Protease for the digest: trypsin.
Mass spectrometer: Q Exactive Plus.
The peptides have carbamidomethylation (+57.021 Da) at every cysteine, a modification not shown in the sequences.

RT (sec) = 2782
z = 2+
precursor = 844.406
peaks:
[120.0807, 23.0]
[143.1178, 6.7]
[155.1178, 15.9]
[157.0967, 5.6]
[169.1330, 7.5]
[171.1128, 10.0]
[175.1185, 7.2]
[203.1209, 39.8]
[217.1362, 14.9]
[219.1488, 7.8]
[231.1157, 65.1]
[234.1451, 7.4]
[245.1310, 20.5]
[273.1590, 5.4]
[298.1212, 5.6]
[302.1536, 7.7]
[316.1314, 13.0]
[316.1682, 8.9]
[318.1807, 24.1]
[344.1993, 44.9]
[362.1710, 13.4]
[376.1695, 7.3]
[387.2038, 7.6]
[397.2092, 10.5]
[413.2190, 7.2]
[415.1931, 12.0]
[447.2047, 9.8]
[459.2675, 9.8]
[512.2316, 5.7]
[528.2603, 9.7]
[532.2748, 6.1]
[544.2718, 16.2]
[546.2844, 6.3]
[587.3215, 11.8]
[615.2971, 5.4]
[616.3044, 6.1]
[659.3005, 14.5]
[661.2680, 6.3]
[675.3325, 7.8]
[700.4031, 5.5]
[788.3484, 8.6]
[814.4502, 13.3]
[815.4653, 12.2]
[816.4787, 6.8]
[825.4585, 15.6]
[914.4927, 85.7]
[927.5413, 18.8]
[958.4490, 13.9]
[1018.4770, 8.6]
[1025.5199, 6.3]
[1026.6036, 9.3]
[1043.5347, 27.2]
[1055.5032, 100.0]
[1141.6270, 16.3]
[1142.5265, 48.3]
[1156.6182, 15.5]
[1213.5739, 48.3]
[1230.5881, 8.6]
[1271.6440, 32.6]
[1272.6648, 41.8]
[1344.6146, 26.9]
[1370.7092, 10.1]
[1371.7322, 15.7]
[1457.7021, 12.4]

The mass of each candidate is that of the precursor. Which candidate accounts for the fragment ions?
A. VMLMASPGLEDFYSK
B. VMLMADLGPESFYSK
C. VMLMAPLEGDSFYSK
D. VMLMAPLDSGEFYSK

Answer: A
Series b and y, matched ions: 15 for A, 10 for B, 10 for C and 10 for D.

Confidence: 99%
Interpreted peaks: 1055.5032: y9+, 231.1157: b2+, 1213.5739: y11+, 1142.5265: y10+, 344.1993: b3+, 203.1209: a2+, 1344.6146: y12+, 120.0807: imm F, 245.1310: internal ML, 544.2718: y4+, 217.1362: internal ML-CO, 659.3005: y5+, 958.4490: y8+, 1457.7021: y13+, 397.2092: y3+, 171.1128: internal GL, 528.2603: y9++, 316.1682: internal LMA, 788.3484: y6+, 234.1451: y2+, 376.1695: internal MLM, 143.1178: internal GL-CO, 546.2844: b5+, 512.2316: internal PGLED, 615.2971: b6-H2O+